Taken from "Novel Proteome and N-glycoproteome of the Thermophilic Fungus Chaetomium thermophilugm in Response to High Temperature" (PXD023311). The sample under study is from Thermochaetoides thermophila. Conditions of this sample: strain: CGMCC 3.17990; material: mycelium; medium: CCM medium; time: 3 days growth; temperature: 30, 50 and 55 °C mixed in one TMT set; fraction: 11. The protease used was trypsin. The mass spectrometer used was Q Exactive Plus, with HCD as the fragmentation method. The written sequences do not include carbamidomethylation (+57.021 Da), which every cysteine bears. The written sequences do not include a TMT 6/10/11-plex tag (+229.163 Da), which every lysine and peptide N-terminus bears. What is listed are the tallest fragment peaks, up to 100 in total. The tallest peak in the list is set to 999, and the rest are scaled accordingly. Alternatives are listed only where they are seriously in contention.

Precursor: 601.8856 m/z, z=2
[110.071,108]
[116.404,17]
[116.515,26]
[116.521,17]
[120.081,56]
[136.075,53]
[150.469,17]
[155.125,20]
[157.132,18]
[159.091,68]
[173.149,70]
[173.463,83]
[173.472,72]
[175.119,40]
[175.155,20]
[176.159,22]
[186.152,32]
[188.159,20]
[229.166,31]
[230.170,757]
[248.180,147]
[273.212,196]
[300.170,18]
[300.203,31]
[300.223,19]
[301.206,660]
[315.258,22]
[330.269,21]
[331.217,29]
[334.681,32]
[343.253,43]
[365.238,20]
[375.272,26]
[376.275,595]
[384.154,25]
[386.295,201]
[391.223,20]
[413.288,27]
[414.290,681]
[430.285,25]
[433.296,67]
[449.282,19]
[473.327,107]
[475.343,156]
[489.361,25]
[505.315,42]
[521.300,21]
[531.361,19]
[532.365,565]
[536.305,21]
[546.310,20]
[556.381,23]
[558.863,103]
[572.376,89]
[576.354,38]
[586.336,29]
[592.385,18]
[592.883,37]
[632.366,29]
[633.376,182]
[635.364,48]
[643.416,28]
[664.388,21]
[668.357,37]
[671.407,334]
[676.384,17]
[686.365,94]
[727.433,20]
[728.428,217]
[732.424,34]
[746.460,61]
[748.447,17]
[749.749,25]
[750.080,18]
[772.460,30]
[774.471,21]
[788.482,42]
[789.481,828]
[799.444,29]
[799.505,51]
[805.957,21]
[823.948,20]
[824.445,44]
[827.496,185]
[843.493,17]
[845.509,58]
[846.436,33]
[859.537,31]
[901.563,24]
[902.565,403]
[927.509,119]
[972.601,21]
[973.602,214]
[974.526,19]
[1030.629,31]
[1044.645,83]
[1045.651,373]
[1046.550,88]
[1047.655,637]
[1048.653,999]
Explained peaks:
376.275 y1
475.343 y2
532.365 y3
789.481 y5
902.565 y6
301.206 b1
414.290 b2
671.407 b4
728.428 b5
827.496 b6
772.460 y5-NH3
273.212 a1
386.295 a2
572.376 a3
643.416 a4
799.505 a6
592.883 prec-H2O++
300.170 IW internal
159.091 Imm-W
230.170 whole tag
Top candidate: AIWAGVK 85%
Chemical formula: C52[13C]8H97N11[15N]2O12
Theoretical neutral mass: 1201.7589 Da
Precursor error: -1.8 ppm
Matched intensity: 54%
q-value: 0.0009
Species: Chaetomium thermophilum
Neutral mass: 1201.757 Da
Stretches of unproven order: W3-A4